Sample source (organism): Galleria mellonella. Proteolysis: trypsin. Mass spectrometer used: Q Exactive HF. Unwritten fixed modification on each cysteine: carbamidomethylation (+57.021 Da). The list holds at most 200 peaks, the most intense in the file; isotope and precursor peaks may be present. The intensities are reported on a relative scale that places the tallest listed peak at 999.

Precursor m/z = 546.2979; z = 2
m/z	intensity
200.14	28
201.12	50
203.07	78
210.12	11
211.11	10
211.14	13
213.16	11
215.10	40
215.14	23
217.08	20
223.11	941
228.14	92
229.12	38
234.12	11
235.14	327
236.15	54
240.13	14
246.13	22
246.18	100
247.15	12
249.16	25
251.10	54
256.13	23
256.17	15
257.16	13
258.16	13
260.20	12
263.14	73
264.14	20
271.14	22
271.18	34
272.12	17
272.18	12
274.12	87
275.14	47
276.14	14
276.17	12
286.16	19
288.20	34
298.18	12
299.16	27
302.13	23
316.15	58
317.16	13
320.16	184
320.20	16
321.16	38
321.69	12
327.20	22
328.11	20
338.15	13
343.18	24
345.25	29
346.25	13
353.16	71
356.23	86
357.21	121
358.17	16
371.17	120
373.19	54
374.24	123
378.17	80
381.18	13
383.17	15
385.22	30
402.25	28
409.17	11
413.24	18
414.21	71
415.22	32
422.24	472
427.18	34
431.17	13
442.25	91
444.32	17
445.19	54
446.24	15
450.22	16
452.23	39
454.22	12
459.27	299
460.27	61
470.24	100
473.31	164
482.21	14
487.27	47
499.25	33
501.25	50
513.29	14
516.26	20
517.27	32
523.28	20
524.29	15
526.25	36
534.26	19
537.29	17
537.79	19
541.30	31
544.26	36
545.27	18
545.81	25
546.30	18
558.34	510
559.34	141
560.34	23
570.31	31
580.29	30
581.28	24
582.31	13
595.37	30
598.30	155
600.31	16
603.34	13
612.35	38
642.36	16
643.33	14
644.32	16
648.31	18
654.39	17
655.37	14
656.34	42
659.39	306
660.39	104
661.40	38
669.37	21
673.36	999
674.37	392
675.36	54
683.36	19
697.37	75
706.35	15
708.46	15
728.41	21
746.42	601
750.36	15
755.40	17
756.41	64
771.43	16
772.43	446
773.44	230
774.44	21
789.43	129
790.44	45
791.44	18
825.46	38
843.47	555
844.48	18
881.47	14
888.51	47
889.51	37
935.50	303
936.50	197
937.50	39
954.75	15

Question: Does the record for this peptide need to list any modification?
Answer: Negative.

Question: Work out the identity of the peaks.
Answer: 673.36: y6, 558.34: y5, 772.43: y7, 674.37: y6 M+1, 935.50: y8, 459.27: y4, 773.44: y7 M+1, 936.50: y8 M+1, 320.16: b3, 559.34: y5 M+1, 442.25: y4-NH3, 378.17: internal-YVD, 460.27: y4 M+1, 656.34: y6-NH3, 937.50: y8 M+2, 321.16: b3 M+1, 288.20: y2, 271.18: y2-NH3, 385.22: y3-NH3, 402.25: y3, 560.34: y5 M+2, 271.14: internal-VGN, 774.44: y7 M+2, 537.79: precursor-H2O++ M+1, 534.26: b5, 272.12: internal-DVG, 537.29: precursor-H2O++

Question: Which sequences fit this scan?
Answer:
1. GVYVDVGNLR | 99%

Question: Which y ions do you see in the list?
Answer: y2, y3, y4, y5, y6, y7 and y8.

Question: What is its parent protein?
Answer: Phenoloxidase-activating factor 2 (LOC113510063, A0A6J1W8N1), residues 275 to 284.